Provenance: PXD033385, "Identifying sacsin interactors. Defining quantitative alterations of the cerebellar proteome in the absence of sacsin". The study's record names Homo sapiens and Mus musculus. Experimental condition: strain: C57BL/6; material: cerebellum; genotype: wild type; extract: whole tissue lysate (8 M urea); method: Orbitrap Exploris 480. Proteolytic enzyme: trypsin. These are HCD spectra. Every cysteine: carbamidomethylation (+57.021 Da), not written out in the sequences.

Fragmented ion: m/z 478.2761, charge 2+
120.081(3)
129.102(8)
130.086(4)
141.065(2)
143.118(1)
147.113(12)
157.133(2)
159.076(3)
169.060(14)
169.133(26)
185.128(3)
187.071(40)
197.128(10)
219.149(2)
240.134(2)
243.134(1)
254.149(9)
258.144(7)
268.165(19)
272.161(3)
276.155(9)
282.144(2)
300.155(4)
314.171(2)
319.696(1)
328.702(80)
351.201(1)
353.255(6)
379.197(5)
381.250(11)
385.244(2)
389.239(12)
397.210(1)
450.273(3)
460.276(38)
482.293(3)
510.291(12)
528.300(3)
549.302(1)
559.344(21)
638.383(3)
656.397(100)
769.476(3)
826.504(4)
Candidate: EGLPVALEK
Confidence in the match: 0.99
Alternatives: n/a
PTMs: none
Formula: C43H74N10O14
Theoretical neutral mass: 954.5386 Da
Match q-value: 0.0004
Organism: Mus musculus
Stretches of unproven order: none
What each peak is: 147.113 -> y1, 276.155 -> y2, 389.239 -> y3, 460.276 -> y4, 559.344 -> y5, 656.397 -> y6, 328.702 -> y6++, 769.476 -> y7, 385.244 -> y7++, 826.504 -> y8, 187.071 -> b2, 300.155 -> b3, 397.210 -> b4, 129.102 -> y1-H2O, 130.086 -> y1-NH3, 258.144 -> y2-H2O, 638.383 -> y6-H2O, 319.696 -> y6-H2O++, 169.060 -> b2-H2O, 282.144 -> b3-H2O, 379.197 -> b4-H2O, 549.302 -> b6-H2O, 159.076 -> a2, 272.161 -> a3, 157.133 -> int(AL-CO), 169.133 -> int(PV-CO), 185.128 -> int(AL), 197.128 -> int(PV), 243.134 -> int(LE), 268.165 -> int(GLP), 314.171 -> int(ALE), 381.250 -> int(LPVA), 510.291 -> int(PVALE)